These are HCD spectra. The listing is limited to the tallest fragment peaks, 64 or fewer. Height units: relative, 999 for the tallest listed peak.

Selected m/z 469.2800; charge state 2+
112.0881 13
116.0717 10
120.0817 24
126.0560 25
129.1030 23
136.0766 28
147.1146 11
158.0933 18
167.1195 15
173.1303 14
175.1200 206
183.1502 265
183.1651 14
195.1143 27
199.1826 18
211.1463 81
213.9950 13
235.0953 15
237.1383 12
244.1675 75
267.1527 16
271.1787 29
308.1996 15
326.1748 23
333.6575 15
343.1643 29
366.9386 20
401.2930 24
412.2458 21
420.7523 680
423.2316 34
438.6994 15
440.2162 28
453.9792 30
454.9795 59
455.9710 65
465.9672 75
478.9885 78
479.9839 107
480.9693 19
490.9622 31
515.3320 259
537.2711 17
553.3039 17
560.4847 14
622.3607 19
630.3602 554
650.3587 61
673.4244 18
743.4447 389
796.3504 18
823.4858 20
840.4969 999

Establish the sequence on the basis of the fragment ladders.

The precursor at m/z 469.2800 with charge 2+ has a neutral mass of 936.545 Da.

y series read C-terminus first; origin at water plus a proton (19.018):
y1 175.1200: +156.1022 = R
y3 401.2930: +226.1730 = maybe L/I + L/I
y4 515.3320: +114.0390 = N
y5 630.3602: +115.0282 = D
y6 743.4447: +113.0845 = L/I
y7 840.4969: +97.0522 = P
From the last y ion to the intact peptide (MH+): 97.06 = P

b ladder (N-terminus first), start = proton (1.007):
b2 195.1143: +194.1070 = maybe P + P
b3 308.1996: +113.0853 = L/I
b4 423.2316: +115.0320 = D
b5 537.2711: +114.0395 = N
b6 650.3587: +113.0876 = L/I
MH+ minus water minus the last b ion: 269.18 = possibly L/I + R (order not shown)

The complement of y 175.1200 lies 113.08 from b 650.3587: L/I

PPIDNIIR is the matched peptide, and its calculated mass is 936.539 Da. Caveat: nothing in these steps tells L from I.

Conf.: 0.99
Peaks accounted for: 840.4969 y7, 420.7523 y7++, 630.3602 y5, 743.4447 y6, 183.1502 internal PI-CO, 515.3320 y4, 175.1200 y1, 211.1463 internal PI, 650.3587 b6, 423.2316 b4, 271.1787 y2-NH3, 343.1643 internal IDN, 440.2162 internal PIDN, 195.1143 b2, 401.2930 y3, 326.1748 internal PID, 412.2458 y7-NH3++, 823.4858 y7-NH3, 622.3607 a6, 158.0933 y1-NH3, 537.2711 b5, 553.3039 internal PIDNI, 167.1195 a2, 308.1996 b3, 112.0881 imm(R-NH3)